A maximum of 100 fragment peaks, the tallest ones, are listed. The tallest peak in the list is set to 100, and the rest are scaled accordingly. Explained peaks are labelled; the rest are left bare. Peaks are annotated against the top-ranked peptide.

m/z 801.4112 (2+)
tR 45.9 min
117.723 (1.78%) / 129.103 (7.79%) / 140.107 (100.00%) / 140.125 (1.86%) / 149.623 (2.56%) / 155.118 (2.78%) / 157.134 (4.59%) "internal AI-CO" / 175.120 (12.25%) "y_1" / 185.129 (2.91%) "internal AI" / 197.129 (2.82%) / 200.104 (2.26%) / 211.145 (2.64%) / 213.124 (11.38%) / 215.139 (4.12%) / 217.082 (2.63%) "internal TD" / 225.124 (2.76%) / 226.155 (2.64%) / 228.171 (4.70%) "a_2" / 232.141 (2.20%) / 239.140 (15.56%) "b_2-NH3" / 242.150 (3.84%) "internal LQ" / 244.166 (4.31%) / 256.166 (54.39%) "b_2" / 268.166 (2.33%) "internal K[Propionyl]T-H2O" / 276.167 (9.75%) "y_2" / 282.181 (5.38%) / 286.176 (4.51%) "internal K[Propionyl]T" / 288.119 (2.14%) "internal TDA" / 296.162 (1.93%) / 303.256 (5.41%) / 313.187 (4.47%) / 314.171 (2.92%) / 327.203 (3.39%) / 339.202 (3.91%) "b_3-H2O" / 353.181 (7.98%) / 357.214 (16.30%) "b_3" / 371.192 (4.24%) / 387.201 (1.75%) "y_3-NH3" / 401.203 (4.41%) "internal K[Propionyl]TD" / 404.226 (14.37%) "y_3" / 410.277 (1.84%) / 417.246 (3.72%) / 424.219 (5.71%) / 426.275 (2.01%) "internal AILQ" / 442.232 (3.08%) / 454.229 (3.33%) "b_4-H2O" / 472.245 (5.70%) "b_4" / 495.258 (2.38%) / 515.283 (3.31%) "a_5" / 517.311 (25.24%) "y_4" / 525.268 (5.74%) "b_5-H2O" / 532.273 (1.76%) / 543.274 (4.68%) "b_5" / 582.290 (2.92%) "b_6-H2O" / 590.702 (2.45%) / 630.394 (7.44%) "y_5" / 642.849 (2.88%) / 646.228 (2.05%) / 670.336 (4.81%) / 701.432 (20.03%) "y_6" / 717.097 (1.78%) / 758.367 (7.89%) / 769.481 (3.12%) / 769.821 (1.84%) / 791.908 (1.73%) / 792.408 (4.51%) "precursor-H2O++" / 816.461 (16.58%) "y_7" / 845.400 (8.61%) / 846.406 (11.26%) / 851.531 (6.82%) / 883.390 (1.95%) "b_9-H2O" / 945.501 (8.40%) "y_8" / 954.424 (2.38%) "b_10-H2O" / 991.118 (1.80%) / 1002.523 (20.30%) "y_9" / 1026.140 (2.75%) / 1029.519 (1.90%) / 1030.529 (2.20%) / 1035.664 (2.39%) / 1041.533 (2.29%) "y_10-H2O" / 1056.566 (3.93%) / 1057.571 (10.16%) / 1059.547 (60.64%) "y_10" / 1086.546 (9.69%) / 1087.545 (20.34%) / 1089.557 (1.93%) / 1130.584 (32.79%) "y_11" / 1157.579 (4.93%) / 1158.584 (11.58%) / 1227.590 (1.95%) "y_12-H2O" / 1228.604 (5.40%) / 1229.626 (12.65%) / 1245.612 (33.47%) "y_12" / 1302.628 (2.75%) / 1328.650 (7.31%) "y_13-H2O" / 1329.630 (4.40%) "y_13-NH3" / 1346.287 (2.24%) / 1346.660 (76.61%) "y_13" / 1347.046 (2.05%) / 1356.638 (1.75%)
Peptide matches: {"AK[Propionyl]TDAGGEDAILQTR": "90%"}
Molecular formula: C66H112N20O26
Calculated monoisotopic mass: 1600.8057 Da
Precursor error: +1.4 ppm
Matched intensity: 59%
Protein match: Ubiquitin-like-conjugating enzyme ATG3 (ATG3, Q9NT62)
Location: 184-198
Organism: Homo sapiens
Order not shown by the fragments: A1-K2

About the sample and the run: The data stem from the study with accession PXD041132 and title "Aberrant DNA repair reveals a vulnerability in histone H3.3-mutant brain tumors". Species sampled: Homo sapiens. The sample: strain: U2OS; material: cells (histone gel bands from total extract). The peptides result from digestion with trypsin. Fragment spectra were generated by HCD and measured on Q Exactive HF.